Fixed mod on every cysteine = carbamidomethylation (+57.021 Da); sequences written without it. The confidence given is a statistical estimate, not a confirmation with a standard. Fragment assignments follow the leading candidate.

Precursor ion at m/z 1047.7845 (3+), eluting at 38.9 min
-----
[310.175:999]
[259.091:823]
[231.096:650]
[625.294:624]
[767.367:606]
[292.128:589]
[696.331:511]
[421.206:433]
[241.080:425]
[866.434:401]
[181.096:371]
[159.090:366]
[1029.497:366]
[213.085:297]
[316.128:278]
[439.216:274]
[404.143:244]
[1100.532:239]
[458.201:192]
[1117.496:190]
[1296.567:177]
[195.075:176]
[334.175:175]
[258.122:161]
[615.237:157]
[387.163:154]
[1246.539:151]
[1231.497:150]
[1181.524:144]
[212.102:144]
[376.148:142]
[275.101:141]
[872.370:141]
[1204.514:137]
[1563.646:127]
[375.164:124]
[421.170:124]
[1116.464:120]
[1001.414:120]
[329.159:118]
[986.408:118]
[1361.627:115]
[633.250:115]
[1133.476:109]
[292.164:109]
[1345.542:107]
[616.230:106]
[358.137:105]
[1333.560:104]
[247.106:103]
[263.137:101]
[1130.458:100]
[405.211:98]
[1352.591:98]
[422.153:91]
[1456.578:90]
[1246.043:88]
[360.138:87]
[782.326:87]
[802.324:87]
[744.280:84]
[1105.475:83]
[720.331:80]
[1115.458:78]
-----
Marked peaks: {"310.175": "y2 +YK", "439.216": "y3 +E", "625.294": "y4 +W", "696.331": "y5 +A", "767.367": "y6 +A", "866.434": "y7 +V", "1029.497": "y8 +Y", "1100.532": "y9 +A", "1181.524": "y20++", "1246.043": "y21++ +E", "1296.567": "y22++ +T", "259.091": "b2 +EE", "422.153": "b3 +Y", "292.164": "y2-H2O", "421.206": "y3-H2O", "241.080": "b2-H2O", "404.143": "b3-H2O", "633.250": "b5-H2O", "231.096": "a2", "258.122": "int. AW", "263.137": "int. YV", "292.128": "int. YQ", "316.128": "int. WE", "329.159": "int. AAW", "334.175": "int. AYV", "360.138": "int. TEE", "387.163": "int. AWE", "405.211": "int. AYVA", "421.170": "int. EYQ", "458.201": "int. AAWE", "159.090": "imm(W)", "1246.539": "y21++ isotope"}
Peptide candidates: {"EEYQTEEGEALRDDDNFAYVAAWEYK": "99%"}
Mods: none
Theoretical neutral mass: 3140.3523 Da
Bonds covered: 13 of 25
Protein: succinate dehydrogenase (Fjoh_0676, A5FM52)
Residues: 615-640
Species: Flavobacterium johnsoniae
Observed mass: 3140.332 Da

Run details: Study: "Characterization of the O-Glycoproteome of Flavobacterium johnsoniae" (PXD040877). Taxon: Flavobacterium johnsoniae UW101. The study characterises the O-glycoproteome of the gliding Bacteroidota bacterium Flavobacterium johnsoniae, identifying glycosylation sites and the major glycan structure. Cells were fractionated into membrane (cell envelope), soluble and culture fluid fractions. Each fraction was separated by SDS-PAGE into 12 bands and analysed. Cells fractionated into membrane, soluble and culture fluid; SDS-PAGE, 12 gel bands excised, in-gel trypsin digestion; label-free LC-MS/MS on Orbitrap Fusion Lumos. Digestion protease: trypsin. Mass spectrometer: Orbitrap Fusion Lumos.